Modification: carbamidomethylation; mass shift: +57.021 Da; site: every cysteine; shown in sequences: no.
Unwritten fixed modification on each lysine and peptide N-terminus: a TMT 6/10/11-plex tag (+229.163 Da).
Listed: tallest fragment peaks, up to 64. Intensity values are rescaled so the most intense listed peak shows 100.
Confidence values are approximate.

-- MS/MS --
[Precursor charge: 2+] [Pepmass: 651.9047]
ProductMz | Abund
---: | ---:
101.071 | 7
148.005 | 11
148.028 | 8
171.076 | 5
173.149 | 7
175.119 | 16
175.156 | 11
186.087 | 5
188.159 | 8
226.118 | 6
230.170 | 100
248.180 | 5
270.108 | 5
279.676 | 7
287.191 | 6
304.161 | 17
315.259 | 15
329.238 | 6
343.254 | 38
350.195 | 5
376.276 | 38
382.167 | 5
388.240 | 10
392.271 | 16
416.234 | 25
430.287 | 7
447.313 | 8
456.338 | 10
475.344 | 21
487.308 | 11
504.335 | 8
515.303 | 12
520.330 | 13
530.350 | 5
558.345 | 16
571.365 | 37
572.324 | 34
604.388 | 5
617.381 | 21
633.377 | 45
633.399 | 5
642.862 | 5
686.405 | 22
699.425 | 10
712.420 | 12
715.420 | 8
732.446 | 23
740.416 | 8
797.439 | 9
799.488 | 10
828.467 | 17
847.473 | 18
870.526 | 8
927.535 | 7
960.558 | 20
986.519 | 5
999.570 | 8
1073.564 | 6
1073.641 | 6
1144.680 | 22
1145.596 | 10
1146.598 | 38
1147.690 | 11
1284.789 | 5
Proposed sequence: IIDQEVK 80%; or LIDQEVK 20%
Measured neutral mass: 1301.795 Da
Peak assignments (first sequence): 376.276 [y(1)] | 475.344 [y(2)] | 604.388 [y(3)] | 732.446 [y(4)] | 847.473 [y(5)] | 960.558 [y(6)] | 343.254 [b(1)] | 456.338 [b(2)] | 571.365 [b(3)] | 699.425 [b(4)] | 828.467 [b(5)] | 927.535 [b(6)] | 715.420 [y(4)-17] | 315.259 [a(1)] | 101.071 [imm Q] | 230.170 [intact tag]

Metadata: Proteolysis: trypsin. The data come from Orbitrap Fusion Lumos.